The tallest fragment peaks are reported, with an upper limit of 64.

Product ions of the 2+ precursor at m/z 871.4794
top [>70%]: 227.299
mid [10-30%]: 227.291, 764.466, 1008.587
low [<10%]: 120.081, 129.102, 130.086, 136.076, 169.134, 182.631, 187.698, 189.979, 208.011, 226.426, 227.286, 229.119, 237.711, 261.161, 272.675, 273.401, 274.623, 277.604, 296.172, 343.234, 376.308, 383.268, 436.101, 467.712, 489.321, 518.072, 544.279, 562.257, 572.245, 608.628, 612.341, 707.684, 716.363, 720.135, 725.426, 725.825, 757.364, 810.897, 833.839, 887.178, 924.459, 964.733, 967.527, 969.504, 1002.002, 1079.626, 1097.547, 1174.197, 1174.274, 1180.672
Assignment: FTAELTAPFPPVGAPVK [fairly confident, 90%]
Modifications: none
Calculated monoisotopic mass: 1740.9451 Da
Intensity explained: 22%
Source protein: Collagen alpha-1(VIII) chain (COL8A1, P27658)
Protein positions: 618-634
Measured neutral mass: 1740.944 Da
Termini: one end was not made by the enzyme
Order taken from the database: F1-L5, P8-F9, P10-A14, P15-K17
Assignments: y3 at 343.23 | y8 at 764.47 | y10 at 1008.59 | y11 at 1079.63 | y12 at 1180.67 | y1-H2O at 129.10 | y1-NH3 at 130.09 | b5-H2O at 544.28 | b7-H2O at 716.36 | imm. F at 120.08

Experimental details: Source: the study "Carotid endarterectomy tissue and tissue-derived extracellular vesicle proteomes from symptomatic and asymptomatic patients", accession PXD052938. Origin (species): Homo sapiens. The protease used was trypsin. The peptide ions were fragmented by HCD; the mass spectrometer was Orbitrap Exploris 480.